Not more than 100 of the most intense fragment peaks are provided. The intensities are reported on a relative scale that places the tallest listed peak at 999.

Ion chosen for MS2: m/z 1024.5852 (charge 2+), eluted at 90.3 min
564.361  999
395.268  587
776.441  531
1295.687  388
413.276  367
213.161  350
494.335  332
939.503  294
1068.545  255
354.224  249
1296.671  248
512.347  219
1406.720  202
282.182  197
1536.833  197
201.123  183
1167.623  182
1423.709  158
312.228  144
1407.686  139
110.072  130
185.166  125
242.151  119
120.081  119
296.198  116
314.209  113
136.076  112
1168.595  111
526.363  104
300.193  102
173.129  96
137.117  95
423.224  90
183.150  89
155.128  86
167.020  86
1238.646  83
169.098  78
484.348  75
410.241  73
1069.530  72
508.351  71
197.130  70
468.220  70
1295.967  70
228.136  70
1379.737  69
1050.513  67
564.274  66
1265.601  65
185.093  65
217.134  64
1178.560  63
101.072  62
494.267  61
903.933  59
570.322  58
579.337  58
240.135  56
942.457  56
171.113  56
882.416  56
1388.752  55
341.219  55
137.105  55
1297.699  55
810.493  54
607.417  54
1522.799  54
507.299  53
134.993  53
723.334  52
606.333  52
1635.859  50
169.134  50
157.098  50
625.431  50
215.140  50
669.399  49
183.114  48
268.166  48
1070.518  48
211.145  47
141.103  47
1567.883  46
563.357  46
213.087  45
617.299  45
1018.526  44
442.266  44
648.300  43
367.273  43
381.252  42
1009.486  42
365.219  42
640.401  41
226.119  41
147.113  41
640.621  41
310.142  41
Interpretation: VLVTVIQGAVEYPDPIAQK(+8.01)
Confidence: confident
Chemical formula: C88[13C]6H154N20[15N]2O28
Calculated monoisotopic mass: 2047.1445 Da
Explained intensity: 67%
Species: Homo sapiens
Residues whose order the peaks leave open: V1-L2, P13-D14, P15-I16, A17-Q18
Assigned peaks: y1 (155.128), y3 (354.224), y5 (564.361), y7 (776.441), y8 (939.503), y9 (1068.545), y10 (1167.623), y11 (1238.646), y12 (1295.687), y14 (1536.833), b2 (213.161), b3 (312.228), b4 (413.276), b5 (512.347), b6 (625.431), y1-H2O (137.117), y13-NH3 (1406.720), b4-H2O (395.268), b5-H2O (494.335), b6-H2O (607.417), a2 (185.166), a5 (484.348), AV internal (171.113), VT-CO internal (173.129), VT-H2O internal (183.114), PI-CO internal (183.150), PD-CO internal (185.093), VT internal (201.123), PI internal (211.145), PD internal (213.087), GAV internal (228.136), IQ internal (242.151), PIA internal (282.182), LVT-H2O internal (296.198), VTV internal (300.193), PDP internal (310.142), LVT internal (314.209), VIQ internal (341.219), PIAQ internal (410.241), PDPI internal (423.224), TVIQ internal (442.266), imm. Q (101.072), imm. Y (136.076)

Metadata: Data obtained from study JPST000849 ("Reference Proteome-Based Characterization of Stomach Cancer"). This sample is of Homo sapiens origin. Conditions of this sample: strain: SNU-16; material: cells; health: stomach cancer; fraction: fraction 6. Proteins were cut into peptides with trypsin. Spectra from Q Exactive, fragmentation method HCD.